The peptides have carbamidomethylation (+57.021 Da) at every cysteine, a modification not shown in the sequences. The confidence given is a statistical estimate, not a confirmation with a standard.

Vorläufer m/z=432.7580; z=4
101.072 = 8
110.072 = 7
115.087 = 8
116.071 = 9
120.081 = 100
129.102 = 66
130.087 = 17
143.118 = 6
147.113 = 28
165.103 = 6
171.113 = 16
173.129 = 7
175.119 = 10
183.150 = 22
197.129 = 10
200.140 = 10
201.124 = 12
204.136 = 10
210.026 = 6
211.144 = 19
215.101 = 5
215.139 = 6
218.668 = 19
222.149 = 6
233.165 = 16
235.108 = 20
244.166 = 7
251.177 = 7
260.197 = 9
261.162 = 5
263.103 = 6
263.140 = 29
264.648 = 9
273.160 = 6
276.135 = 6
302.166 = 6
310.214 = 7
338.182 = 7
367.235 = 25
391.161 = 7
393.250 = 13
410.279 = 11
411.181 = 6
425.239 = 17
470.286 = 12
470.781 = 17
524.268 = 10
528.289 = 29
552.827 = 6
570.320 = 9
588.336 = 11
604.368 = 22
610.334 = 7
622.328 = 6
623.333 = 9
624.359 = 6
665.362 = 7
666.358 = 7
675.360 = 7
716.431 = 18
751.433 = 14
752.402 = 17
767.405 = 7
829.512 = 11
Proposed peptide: AKPLVDFQIKEQALK
Chance of being right: 99%
Other contenders: n/a
Calculated monoisotopic mass: 1726.9982 Da; Precursor error: +2.7 ppm; Matched intensity: 46%
Peak annotations: {"y1": 147.113, "y2": 260.197, "y5": 588.336, "y6": 716.431, "y7": 829.512, "y9^2": 552.827, "y10^2": 610.334, "b2": 200.140, "b4": 410.279, "y1-H2O": 129.102, "y1-NH3": 130.087, "y5-H2O": 570.320, "y8-H2O^2": 470.286, "y8-NH3^2": 470.781, "b4-NH3": 393.250, "b4-NH3^2": 197.129, "PLV internal": 310.214, "DFQ internal": 391.161, "PLVD internal": 425.239, "Q immonium": 101.072, "F immonium": 120.081}

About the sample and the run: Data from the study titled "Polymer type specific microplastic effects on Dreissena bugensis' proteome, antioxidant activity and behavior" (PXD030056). The sample derives from Dreissena rostriformis bugensis. Recorded for this sample: material: digestive gland. Cleaved with trypsin. The mass spectrometer used for acquisition was Q Exactive HF-X.